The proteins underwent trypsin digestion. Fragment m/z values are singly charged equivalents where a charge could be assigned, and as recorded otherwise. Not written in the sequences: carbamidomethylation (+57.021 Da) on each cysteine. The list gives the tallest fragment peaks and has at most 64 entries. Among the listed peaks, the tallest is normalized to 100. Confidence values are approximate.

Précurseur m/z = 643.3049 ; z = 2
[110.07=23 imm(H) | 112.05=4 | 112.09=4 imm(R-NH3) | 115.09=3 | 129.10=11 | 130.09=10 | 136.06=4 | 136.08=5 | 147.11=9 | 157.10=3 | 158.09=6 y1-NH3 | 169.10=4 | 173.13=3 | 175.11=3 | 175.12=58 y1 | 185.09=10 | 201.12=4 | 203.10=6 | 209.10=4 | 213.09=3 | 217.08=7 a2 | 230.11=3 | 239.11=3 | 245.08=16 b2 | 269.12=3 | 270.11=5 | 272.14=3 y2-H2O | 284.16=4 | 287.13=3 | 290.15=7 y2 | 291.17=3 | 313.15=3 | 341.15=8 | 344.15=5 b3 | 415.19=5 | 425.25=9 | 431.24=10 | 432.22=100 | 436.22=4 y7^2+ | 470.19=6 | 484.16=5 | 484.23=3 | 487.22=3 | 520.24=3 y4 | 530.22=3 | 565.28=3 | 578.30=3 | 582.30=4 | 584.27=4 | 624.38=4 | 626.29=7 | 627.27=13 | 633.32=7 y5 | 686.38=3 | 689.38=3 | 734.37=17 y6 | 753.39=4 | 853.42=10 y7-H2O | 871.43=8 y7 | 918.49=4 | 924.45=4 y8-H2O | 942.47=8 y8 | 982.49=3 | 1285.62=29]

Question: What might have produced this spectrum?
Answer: DEVAHTITEN(deam)R (confident)

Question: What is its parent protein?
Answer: non-specific serine/threonine protein kinase (LOC118267370, A0A9R0D1W0, Spodoptera frugiperda), residues 190 to 200; the same sequence is also encoded elsewhere (other genes: 1).

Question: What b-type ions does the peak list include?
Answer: b2 and b3.

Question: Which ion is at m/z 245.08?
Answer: m/z 245.08 is labelled b2, which refers to the first 2 residues (DE), charge 1+.